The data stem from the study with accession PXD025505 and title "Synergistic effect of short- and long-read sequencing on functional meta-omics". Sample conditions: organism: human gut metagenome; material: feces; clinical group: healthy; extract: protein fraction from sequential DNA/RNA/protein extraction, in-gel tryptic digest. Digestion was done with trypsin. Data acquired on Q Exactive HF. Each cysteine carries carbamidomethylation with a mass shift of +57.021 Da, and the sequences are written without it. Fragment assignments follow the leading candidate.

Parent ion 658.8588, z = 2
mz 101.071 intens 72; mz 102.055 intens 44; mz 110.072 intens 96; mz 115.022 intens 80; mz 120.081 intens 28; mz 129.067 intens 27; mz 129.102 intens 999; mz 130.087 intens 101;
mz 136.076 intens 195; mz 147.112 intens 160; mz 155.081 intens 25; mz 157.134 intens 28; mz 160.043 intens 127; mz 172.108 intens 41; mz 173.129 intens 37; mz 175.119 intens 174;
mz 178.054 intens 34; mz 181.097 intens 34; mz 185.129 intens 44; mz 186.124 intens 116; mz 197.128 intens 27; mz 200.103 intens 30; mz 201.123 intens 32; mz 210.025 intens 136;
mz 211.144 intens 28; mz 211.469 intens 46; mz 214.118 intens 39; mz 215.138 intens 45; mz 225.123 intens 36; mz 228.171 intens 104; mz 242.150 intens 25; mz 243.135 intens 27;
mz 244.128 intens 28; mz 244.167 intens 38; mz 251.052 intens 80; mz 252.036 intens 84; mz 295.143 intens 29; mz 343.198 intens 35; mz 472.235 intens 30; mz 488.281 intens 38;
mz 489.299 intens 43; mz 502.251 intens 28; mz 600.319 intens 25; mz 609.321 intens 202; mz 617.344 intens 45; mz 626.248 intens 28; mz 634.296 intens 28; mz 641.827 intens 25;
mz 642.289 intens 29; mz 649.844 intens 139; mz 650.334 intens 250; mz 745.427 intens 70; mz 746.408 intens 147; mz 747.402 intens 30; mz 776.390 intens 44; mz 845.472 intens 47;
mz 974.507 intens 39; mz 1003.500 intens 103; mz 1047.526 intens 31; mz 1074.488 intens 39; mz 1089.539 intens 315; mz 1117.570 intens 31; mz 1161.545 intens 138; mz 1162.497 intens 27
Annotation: y1-H2O (129.102), y10 (1089.539), p-NH3²⁺ (650.334), y11²⁺ (609.321), y1 (147.112), y7 (746.408), p-H2O²⁺ (649.844), b2 (228.171), y1-NH3 (130.087), imm. Q (101.071), y8 (845.472), imm. E (102.055), y5 (489.299), y9 (974.507), b3 (343.198), b4 (472.235), b2-NH3 (211.144), y11-H2O²⁺ (600.319)
Best candidate: VKDEVEQATGLK [almost certain]
Backbone bonds with an ion: 7 of 11 | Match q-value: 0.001